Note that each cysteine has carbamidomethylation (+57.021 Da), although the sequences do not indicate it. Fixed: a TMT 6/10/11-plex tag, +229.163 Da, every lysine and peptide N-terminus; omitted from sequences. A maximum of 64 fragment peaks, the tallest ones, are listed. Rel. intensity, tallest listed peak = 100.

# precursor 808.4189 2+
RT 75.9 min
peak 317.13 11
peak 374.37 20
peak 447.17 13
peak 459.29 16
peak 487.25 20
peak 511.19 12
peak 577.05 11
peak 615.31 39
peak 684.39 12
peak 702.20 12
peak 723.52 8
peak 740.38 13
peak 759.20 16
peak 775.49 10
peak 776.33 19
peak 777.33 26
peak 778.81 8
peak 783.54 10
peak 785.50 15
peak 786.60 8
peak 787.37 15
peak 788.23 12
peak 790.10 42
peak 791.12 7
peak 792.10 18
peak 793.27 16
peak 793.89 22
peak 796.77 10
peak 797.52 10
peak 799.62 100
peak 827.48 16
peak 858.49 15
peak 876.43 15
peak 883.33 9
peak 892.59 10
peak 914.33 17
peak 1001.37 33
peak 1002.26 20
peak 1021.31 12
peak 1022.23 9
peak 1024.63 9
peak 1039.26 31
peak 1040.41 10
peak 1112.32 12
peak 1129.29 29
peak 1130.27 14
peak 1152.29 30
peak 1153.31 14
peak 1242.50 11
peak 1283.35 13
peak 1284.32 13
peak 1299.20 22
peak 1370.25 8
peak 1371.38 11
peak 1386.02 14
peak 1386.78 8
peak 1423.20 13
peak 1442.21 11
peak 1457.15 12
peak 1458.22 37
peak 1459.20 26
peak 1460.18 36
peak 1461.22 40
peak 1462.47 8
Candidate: SGLQSSSYLMSAR
Est. probability: 0.99
Close rivals: none found
PTMs: only the fixed ones | Mass error: -0.4 ppm | Explained intensity: 49% | Backbone bonds with an ion: 9 of 12 | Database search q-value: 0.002 | Protein match: Neurofilament light polypeptide (Nefl, P08551) | Organism: Mus musculus | Neutral mass: 1614.823 Da | Specificity: one end was not made by the enzyme
Explained peaks: 799.62 precursor-H2O 2+, 615.31 b4, 1001.37 y9, 1039.26 b8, 1152.29 b9, 1129.29 y10, 374.37 b2, 1002.26 y9 iso1, 487.25 b3, 914.33 y8, 459.29 a3, 827.48 y7, 876.43 b7, 858.49 b7-H2O, 1130.27 y10 iso1, 1153.31 b9 iso1, 447.17 y4-NH3, 740.38 y6, 684.39 b5-H2O, 702.20 b5, 1021.31 b8-H2O, 1112.32 y10-NH3, 1242.50 y11, 317.13 b1, 577.05 y5, 1040.41 b8 iso1, 1022.23 b8-H2O iso1, 723.52 y6-NH3

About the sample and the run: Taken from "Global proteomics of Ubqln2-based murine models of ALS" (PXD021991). The study's record names Homo sapiens and Mus musculus. Recorded for this sample: material: hippocampus; tmt channels: Ubqln2 knockout and wild type littermates mixed; method: TMT10-plex SPS-MS3, Orbitrap Fusion; fraction: 9. Digestion protease: trypsin. Fragmentation by CID. MS2 resolution: low (0.5 m/z tolerance).